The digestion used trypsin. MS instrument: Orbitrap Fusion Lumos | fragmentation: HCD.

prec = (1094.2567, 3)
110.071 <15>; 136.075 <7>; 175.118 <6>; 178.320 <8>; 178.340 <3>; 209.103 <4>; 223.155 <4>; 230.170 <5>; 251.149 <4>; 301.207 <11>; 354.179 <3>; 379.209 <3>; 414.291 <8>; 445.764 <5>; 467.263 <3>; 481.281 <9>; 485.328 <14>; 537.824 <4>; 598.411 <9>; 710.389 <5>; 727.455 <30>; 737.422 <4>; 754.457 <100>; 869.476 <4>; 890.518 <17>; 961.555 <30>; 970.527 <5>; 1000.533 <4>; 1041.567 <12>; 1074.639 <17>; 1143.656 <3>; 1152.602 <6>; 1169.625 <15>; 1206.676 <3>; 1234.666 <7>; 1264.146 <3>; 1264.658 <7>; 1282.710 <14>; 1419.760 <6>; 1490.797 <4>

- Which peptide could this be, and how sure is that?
  (+229.16)-ALALEYALC(+57.02)LTGDGLAHLQATDPQQLLR, probability 0.99

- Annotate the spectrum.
  754.457 = y6 | 727.455 = b5 | 961.555 = b7 | 890.518 = b6 | 1074.639 = b8 | 110.071 = imm. H | 1169.625 = y10 | 485.328 = b3 | 1282.710 = y11 | 1041.567 = y9 | 301.207 = b1 | 598.411 = b4 | 414.291 = b2 | 1264.658 = b22^2 iso1 | 1234.666 = b9 | 136.075 = imm. Y | 1152.602 = y10-17 | 1419.760 = y12 | 175.118 = y1 | 230.170 = whole tag | 970.527 = y8 | 710.389 = y12^2 | 1490.797 = y13 | 251.149 = int. HL | 869.476 = y7 | 209.103 = int. AH | 737.422 = y6-17 | 223.155 = int. HL-28 | 354.179 = int. PQQ | 1206.676 = a9 | 1264.146 = b22^2 | 379.209 = int. HLQ | 467.263 = int. PQQL

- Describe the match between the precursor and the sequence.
  That is an error of -0.2 ppm, since the calculated m/z is 1094.2569.